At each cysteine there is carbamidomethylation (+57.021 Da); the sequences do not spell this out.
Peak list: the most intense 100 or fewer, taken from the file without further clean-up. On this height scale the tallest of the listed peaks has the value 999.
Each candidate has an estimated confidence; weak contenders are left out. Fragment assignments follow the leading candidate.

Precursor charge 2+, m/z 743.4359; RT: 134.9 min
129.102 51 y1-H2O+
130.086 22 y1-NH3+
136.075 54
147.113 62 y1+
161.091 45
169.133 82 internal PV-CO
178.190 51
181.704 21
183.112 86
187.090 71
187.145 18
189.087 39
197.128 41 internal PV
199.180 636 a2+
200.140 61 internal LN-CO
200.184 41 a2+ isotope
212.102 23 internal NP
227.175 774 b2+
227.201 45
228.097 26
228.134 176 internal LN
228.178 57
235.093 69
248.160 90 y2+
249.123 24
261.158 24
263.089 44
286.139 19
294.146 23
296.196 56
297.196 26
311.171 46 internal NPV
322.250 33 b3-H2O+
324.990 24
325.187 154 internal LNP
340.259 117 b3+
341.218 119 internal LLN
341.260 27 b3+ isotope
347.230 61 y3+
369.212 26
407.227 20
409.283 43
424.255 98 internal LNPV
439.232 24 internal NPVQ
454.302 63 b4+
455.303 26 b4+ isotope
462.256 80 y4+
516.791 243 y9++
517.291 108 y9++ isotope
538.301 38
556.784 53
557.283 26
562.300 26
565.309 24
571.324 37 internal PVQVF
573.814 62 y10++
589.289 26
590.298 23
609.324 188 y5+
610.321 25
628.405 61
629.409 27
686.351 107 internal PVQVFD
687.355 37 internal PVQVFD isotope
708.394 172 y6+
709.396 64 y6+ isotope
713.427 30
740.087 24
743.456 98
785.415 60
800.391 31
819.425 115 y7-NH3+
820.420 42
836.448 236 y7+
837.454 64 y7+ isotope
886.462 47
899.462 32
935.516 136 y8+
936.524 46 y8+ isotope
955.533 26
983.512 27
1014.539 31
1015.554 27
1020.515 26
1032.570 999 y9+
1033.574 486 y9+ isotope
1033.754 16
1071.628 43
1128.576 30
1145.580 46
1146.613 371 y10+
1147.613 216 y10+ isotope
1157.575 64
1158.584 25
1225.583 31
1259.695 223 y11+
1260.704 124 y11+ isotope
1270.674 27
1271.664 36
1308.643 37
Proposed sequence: ILLNPVQVFDVTK [99%]
Modifications: none | Intensity explained: 77% | Bond coverage: 11 of 12 | From protein: Diacylglycerol kinase epsilon (DGKE, P52429) | Position in protein: 242-254 | Precursor neutral mass: 1484.857 Da | Order not shown by the fragments: none

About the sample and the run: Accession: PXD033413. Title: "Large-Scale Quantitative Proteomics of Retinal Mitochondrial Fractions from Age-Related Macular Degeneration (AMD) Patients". Material from Homo sapiens was analysed. Sample details: material: retinal pigment epithelium, organelle-enriched fraction; clinical group: no AMD (Minnesota Grading System stage 1). The protease used was trypsin. Tandem mass spectra were obtained on Orbitrap Fusion Lumos.